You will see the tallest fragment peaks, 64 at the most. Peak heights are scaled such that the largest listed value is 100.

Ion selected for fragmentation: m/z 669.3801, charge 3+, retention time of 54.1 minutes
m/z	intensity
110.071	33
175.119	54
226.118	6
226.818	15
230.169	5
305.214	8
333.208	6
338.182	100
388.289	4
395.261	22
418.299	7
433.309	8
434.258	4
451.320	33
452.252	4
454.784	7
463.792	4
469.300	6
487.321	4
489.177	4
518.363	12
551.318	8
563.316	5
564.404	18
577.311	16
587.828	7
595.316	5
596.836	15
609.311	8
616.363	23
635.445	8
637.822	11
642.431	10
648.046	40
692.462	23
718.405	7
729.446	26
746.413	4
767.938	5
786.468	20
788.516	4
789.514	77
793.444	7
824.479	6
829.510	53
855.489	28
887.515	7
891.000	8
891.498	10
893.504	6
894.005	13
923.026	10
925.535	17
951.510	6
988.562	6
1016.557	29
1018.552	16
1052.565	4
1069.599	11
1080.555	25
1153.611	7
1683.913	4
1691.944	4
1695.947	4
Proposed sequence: [TMTpro]-M[Oxidation]VLETGEHPGALK[TMTpro], firm, 99%
Chemical formula: C76[13C]14H150N18[15N]4O26S
Calculated mass: 2005.1163 Da
Matched intensity: 43%
Backbone bonds with an ion: 10 of 12
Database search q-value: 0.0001
Residues whose order the peaks leave open: L3-E4, T5-G6
Fragment matches: 451.320 y_1 | 564.404 y_2 | 635.445 y_3 | 692.462 y_4 | 789.514 y_5 | 395.261 y_5++ | 463.792 y_6++ | 452.252 b_1 | 551.318 b_2 | 793.444 b_4 | 951.510 b_6 | 1080.555 b_7 | 609.311 b_8++ | 433.309 y_1-H2O | 487.321 b_2-CH4SO | 729.446 b_4-CH4SO | 887.515 b_6-CH4SO | 1016.557 b_7-CH4SO | 1153.611 b_8-CH4SO | 1052.565 a_7 | 648.046 parent-CH4SO+++ | 226.118 internal-PGA | 110.071 imm H | 305.214 cleaved tag

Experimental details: Enzymatic digestion was performed using trypsin. Instrument | Orbitrap Fusion Lumos.